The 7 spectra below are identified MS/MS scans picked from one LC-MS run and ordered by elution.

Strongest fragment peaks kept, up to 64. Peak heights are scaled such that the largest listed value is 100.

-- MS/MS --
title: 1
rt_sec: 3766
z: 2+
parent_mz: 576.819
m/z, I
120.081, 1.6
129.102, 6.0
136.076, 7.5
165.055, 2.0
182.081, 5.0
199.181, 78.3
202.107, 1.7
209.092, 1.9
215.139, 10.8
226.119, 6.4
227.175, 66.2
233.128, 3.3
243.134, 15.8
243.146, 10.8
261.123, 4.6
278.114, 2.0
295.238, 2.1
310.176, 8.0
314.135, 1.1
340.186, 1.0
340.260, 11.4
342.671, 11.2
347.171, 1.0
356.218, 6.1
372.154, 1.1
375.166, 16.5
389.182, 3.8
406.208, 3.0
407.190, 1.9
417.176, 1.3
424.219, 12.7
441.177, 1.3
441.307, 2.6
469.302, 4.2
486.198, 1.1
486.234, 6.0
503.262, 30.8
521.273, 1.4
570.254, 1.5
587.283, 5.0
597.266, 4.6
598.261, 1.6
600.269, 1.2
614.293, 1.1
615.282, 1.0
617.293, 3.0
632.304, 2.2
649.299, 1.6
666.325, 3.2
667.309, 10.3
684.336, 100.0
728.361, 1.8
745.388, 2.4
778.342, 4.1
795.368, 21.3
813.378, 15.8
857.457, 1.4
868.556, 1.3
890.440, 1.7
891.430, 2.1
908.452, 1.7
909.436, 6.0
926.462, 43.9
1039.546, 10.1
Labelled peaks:
y1	182.081
y2	310.176
y3	424.219
y4	587.283
y5	684.336
y5++	342.671
y6	813.378
y6++	407.190
y7	926.462
y8	1039.546
b2	227.175
b3	340.260
b4	469.302
y3-H2O	406.208
y4-NH3	570.254
y5-NH3	667.309
y6-H2O	795.368
y7-H2O	908.452
y7-NH3	909.436
a2	199.181
a4	441.307
LE-CO internal	215.139
PY-CO internal	233.128
LE internal	243.134
NK internal	243.146
PY internal	261.123
YN internal	278.114
LEP internal	340.186
LLE internal	356.218
PYN internal	375.166
PYNK internal	503.262
imm Y	136.076
Proposed peptide: LLLEPYNKY
Certainty: 0.99
Alternatives: n/a
PTMs: none
Formula: C56H85N11O15
Monoisotopic mass: 1151.6227 Da
Backbone bonds with an ion: 8 of 8
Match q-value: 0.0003
From protein: Myosin-9 (MYH9, P35579)
Taxon: Homo sapiens
Observed mass: 1151.623 Da

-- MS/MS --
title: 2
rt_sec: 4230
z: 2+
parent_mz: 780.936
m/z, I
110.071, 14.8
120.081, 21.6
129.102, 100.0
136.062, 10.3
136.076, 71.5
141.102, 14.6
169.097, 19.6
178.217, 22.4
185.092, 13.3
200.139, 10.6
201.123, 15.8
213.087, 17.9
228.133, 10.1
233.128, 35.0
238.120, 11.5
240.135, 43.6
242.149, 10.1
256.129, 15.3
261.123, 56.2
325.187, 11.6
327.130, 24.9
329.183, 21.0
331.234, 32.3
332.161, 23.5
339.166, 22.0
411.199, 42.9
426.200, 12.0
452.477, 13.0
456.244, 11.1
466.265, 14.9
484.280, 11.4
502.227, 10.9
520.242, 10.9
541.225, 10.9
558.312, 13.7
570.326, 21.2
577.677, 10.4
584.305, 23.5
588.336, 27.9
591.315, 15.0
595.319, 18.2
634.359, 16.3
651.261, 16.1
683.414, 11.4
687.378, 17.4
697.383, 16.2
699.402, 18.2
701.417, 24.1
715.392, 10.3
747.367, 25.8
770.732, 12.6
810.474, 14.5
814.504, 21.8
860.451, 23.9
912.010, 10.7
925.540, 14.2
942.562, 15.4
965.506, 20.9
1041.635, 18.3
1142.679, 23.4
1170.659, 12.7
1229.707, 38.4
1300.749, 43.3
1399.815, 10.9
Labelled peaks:
y3	331.234
y6	588.336
y7	701.417
y8	814.504
y9	942.562
y10	1041.635
y11	1142.679
y12	1229.707
y13	1300.749
y14++	699.402
b2	261.123
b3	332.161
b5	520.242
b7	747.367
b8	860.451
b14++	715.392
y6-H2O	570.326
y7-H2O	683.414
y9-NH3	925.540
b5-H2O	502.227
a2	233.128
PA-CO internal	141.102
PA internal	169.097
KA internal	200.139
TV internal	201.123
VQ internal	228.133
PAS-H2O internal	238.120
QI internal	242.149
PAS internal	256.129
TVQ internal	329.183
PASTV internal	456.244
PASTVQ internal	584.305
imm Y	136.076
Proposed peptide: YPASTVQILGAEKAL
Certainty: 0.99
Alternatives: n/a
PTMs: none
Formula: C71H117N17O22
Monoisotopic mass: 1559.8559 Da
Backbone bonds with an ion: 11 of 14
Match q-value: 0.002
From protein: Nucleolar protein 56 (NOP56, O00567)
Taxon: Homo sapiens
Observed mass: 1559.857 Da

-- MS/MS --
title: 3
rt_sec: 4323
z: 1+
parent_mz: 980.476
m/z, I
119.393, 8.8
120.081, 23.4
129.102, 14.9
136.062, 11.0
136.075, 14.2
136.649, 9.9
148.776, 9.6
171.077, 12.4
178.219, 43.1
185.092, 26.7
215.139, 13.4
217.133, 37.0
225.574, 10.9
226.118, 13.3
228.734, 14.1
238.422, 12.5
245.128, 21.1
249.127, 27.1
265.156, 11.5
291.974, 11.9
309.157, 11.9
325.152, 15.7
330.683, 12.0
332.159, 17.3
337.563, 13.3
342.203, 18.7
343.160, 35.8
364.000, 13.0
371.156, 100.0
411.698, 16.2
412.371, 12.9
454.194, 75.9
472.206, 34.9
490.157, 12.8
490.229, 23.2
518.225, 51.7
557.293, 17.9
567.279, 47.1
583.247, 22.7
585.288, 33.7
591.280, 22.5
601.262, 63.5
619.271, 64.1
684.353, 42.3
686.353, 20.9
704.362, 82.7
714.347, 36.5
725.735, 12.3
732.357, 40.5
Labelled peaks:
y2	249.127
b2	245.128
b3	332.159
b5	518.225
b6	619.271
b7	732.357
b6-H2O	601.262
b7-H2O	714.347
a2	217.133
a5	490.229
a6	591.280
a7	704.362
PSGE internal	371.156
PSGET internal	472.206
PSGETI internal	585.288
imm F	120.081
Proposed peptide: FPSGETIVM
Certainty: 0.98
Alternatives: n/a
PTMs: none
Formula: C44H69N9O14S
Monoisotopic mass: 979.4685 Da
Backbone bonds with an ion: 5 of 8
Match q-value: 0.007
From protein: SEC23-interacting protein (SEC23IP, Q9Y6Y8)
Taxon: Homo sapiens
Observed mass: 979.469 Da

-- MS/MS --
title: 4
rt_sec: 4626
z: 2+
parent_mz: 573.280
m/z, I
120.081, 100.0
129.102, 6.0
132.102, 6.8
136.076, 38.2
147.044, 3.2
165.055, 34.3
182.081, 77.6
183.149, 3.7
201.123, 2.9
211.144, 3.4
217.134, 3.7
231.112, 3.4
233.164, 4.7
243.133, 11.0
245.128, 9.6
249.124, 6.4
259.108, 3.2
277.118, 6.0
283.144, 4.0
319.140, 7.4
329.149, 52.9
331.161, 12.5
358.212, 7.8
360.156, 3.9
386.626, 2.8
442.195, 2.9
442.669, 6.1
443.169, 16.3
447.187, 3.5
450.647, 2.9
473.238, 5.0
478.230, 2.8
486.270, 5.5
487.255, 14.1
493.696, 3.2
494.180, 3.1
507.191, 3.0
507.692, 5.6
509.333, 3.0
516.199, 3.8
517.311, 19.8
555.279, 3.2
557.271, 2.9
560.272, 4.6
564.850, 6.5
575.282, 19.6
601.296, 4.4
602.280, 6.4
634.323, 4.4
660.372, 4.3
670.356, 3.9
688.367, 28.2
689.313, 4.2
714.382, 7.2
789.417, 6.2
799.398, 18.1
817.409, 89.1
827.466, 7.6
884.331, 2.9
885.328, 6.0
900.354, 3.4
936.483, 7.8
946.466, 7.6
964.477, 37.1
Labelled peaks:
y1	182.081
y2	329.149
b3	331.161
b5	575.282
b6	688.367
b7	817.409
b8	964.477
b5-H2O	557.271
b6-H2O	670.356
b7-H2O	799.398
b8-H2O	946.466
a6	660.372
a7	789.417
a8	936.483
PF-CO internal	217.134
LE internal	243.133
PF internal	245.128
EF-CO internal	249.124
EF-H2O internal	259.108
EF internal	277.118
PFL internal	358.212
DPF internal	360.156
SDPF internal	447.187
DPFL internal	473.238
PFLE internal	487.255
PFLEF internal	634.323
imm F	120.081
imm Y	136.076
Proposed peptide: KSDPFLEFY
Certainty: 0.99
Alternatives: n/a
PTMs: none
Formula: C56H76N10O16
Monoisotopic mass: 1144.5441 Da
Backbone bonds with an ion: 5 of 8
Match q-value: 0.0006
From protein: Copine-2 (CPNE2, Q96FN4)
Taxon: Homo sapiens
Observed mass: 1144.545 Da

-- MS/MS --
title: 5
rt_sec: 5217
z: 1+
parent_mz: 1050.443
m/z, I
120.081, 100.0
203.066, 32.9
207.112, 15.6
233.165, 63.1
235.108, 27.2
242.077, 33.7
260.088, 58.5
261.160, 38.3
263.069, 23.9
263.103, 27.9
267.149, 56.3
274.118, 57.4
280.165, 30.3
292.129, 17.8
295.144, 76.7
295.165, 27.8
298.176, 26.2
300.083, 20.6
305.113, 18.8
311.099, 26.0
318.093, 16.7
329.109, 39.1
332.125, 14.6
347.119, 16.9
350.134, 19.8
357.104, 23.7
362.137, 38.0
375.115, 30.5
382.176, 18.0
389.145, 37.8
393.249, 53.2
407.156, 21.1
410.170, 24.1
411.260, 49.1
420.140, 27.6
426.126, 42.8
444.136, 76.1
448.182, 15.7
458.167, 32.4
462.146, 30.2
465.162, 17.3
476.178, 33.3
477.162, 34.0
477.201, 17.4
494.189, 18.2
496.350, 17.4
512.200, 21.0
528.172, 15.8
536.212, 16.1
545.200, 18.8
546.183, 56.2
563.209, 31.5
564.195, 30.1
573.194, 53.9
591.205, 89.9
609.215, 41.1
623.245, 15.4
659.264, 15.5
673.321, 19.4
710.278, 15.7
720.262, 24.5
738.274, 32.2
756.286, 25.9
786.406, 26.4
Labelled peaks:
y2	295.165
b2	203.066
b3	318.093
b4	375.115
b5	462.146
b6	609.215
b7	756.286
b4-H2O	357.104
b5-H2O	444.136
b6-H2O	591.205
b7-H2O	738.274
a4	347.119
SDG-H2O internal	242.077
SDG internal	260.088
GSF-H2O internal	274.118
GSF internal	292.129
SFF internal	382.176
DGSF internal	407.156
imm F	120.081
Proposed peptide: DSDGSFFLY
Certainty: 0.99
Alternatives: n/a
PTMs: none
Formula: C49H63N9O17
Monoisotopic mass: 1049.4342 Da
Backbone bonds with an ion: 6 of 8
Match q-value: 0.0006
Observed mass: 1049.436 Da

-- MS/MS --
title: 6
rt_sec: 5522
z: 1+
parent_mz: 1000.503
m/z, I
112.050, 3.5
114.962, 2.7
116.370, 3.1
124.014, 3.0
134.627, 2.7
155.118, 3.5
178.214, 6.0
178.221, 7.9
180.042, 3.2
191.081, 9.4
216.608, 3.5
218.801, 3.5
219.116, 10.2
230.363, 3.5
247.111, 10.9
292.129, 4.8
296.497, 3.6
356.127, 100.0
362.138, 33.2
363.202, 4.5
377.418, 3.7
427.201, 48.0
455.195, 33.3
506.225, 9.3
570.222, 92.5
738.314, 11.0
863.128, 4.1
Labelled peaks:
b3	356.127
b4	455.195
b5	570.222
b3-CH4SO	292.129
b5-CH4SO	506.225
b7-H2O	738.314
a4	427.201
M(+15.99)V-CO internal	219.116
M(+15.99)V internal	247.111
M(+15.99)VD internal	362.138
Proposed peptide: (-17.03)-QPM(+15.99)VDVSIL
Certainty: 0.90
Alternatives: n/a
PTMs: cyclisation to pyroglutamate on the N-terminus and oxidation on M3
Formula: C44H73N9O15S
Monoisotopic mass: 999.4947 Da
Backbone bonds with an ion: 3 of 8
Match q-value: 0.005
From protein: Engulfment and cell motility protein 2 (ELMO2, Q96JJ3)
Taxon: Homo sapiens
Observed mass: 999.496 Da

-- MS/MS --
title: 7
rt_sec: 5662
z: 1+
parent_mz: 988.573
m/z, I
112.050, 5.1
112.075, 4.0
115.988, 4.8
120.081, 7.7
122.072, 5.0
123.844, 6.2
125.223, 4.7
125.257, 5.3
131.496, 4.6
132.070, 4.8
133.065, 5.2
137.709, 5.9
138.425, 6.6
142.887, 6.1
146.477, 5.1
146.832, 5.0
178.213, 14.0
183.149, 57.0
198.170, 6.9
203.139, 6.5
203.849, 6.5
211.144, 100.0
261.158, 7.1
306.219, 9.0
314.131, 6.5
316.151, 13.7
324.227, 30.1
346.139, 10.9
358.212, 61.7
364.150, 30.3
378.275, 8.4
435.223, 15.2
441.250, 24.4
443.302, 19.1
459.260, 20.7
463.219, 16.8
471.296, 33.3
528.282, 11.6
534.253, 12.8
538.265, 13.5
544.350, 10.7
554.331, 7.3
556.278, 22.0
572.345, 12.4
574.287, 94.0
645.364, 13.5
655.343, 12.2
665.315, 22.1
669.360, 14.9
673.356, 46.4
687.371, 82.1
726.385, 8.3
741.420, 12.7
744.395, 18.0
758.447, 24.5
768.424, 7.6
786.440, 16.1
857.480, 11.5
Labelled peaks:
y2	203.139
b2	211.144
b3	324.227
b4	471.296
b5	572.345
b6	687.371
b7	786.440
b8	857.480
b5-H2O	554.331
b6-H2O	669.360
b7-H2O	768.424
a2	183.149
a4	443.302
a5	544.350
a7	758.447
TDV internal	316.151
FTD-H2O internal	346.139
PIF internal	358.212
FTD internal	364.150
PIFT internal	459.260
FTDV internal	463.219
PIFTD internal	574.287
PIFTDV internal	673.356
imm F	120.081
Proposed peptide: IPIFTDVAL
Certainty: 0.99
Alternatives: n/a
PTMs: none
Formula: C48H77N9O13
Monoisotopic mass: 987.5641 Da
Backbone bonds with an ion: 7 of 8
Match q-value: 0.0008
From protein: General transcription factor 3C polypeptide 4 (GTF3C4, Q9UKN8)
Taxon: Homo sapiens
Observed mass: 987.566 Da

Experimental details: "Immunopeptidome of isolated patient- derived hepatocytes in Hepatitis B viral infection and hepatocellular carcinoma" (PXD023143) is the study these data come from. The sample is from Homo sapiens. The study maps HLA class I peptides presented by primary hepatocytes isolated from liver tissue of patients with HBV infection and/or hepatocellular carcinoma, to find HBV-derived and tumour-associated antigen peptides for immunotherapy. Hepatocytes from tumour-free and tumour tissues were isolated without perfusion, HLA-I complexes were immunoprecipitated, and the eluted peptides were identified by LC-MS/MS. Experimental condition: extract: HLA-I bound peptides (immunoprecipitation). The experiment did not involve protease digestion of the sample. Note that the data were acquired on Orbitrap Fusion Lumos with HCD fragmentation.